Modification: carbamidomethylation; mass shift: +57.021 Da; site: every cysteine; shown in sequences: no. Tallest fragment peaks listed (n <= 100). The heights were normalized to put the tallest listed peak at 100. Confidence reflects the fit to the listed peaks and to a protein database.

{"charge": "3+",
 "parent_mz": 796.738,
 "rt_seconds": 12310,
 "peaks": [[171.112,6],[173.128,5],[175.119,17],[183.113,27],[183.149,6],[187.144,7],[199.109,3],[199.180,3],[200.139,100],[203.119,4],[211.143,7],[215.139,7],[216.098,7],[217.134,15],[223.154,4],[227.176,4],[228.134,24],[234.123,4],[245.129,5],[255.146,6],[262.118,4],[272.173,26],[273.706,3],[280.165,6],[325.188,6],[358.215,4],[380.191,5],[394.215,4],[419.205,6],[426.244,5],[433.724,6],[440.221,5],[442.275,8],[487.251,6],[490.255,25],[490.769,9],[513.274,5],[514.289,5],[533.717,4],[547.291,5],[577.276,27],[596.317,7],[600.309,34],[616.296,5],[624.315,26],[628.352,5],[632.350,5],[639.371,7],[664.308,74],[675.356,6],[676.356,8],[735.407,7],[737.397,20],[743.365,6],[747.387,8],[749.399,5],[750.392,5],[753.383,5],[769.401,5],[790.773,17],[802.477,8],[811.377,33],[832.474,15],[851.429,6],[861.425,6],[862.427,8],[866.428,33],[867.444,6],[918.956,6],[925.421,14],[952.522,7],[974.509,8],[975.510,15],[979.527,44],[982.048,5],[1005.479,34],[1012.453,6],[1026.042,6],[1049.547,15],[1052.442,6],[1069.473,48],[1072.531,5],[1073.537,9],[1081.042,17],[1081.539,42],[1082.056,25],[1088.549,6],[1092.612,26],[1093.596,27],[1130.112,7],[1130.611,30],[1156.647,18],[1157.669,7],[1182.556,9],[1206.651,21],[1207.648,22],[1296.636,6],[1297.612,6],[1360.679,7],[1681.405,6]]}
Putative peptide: NLPFLEHLELIGSNFSSAM[Oxidation]PR, very strong, 99%
Modified residues: oxidation on M19 | Molecular formula: C107H166N28O32S | Calculated monoisotopic mass: 2387.1944 Da | Explained intensity: 47% | Bonds covered: 13 of 20 | Protein: F-box/LRR-repeat protein 18 (FBXL18, Q96ME1) | Residues: 481-501 | Order not shown by the fragments: N1-L2, F4-E9, S17-A18
Annotation: 175.12 (y1+); 272.17 (y2+); 419.21 (y3+); 577.28 (y5+); 664.31 (y6+); 811.38 (y7+); 925.42 (y8+); 1012.45 (y9+); 1069.47 (y10+); 1182.56 (y11+); 1081.04 (y19++); 228.13 (b2+); 325.19 (b3+); 547.29 (b9++); 1206.65 (b10+); 255.15 (y2-NH3+); 426.24 (y4-CH4SO+); 513.27 (y5-CH4SO+); 600.31 (y6-CH4SO+); 861.43 (y8-CH4SO+); 1005.48 (y10-CH4SO+); 1052.44 (y10-NH3+); 1360.68 (y13-CH4SO+); 1072.53 (y19-NH3++); 200.14 (a2+); 358.22 (internal-LPF); 380.19 (internal-LEH); 624.32 (internal-PFLEH); 737.40 (internal-PFLEHL); 1207.65 (b10+ iso1)

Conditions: Material from Homo sapiens was analysed. The sample: strain: LoVo. Enzymatic digestion was performed using trypsin. MS2 fragmentation method: HCD.